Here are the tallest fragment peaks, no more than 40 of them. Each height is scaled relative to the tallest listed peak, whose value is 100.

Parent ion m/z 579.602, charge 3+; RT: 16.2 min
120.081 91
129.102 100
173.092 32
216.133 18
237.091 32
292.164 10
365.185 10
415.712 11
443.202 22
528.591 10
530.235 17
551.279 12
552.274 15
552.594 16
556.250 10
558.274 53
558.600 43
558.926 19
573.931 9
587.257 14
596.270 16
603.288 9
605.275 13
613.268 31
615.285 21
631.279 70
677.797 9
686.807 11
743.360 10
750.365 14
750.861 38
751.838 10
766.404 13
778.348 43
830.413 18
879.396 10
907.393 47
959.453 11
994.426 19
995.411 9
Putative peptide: NRGDSTFESKSYKM[Oxidation]A (99%)
Molecular formula: C72H113N21O27S
Calculated mass: 1735.7835 Da
Organism: Homo sapiens
Stretches of unproven order: N1-D4, M14-A15
Ions assigned: 120.081 (immonium F), 173.092 (y2-CH4SO), 216.133 (int SK), 237.091 (y2), 292.164 (int YK), 365.185 (y3), 415.712 (y7^2), 443.202 (b4), 530.235 (b5), 558.274 (precursor-CH4SO^3), 573.931 (precursor-NH3^3), 596.270 (b11-H2O^2), 603.288 (a6), 605.275 (b11^2), 613.268 (b6-H2O), 615.285 (y5), 631.279 (b6), 677.797 (b12-H2O^2), 686.807 (b12^2), 750.861 (b13^2), 778.348 (b7), 830.413 (y7), 879.396 (a8), 907.393 (b8), 959.453 (y8), 994.426 (b9)

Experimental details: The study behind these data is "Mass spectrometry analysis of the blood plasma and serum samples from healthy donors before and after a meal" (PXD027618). The material is from Homo sapiens. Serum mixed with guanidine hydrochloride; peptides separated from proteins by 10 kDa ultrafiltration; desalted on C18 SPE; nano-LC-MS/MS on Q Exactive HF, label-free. Experimental condition: material: blood serum; clinical group: healthy; extract: endogenous peptides (below 10 kDa ultrafiltrate, C18 desalted). Which protease was used? None; the peptides were measured undigested. Instrument for these spectra: Q Exactive HF.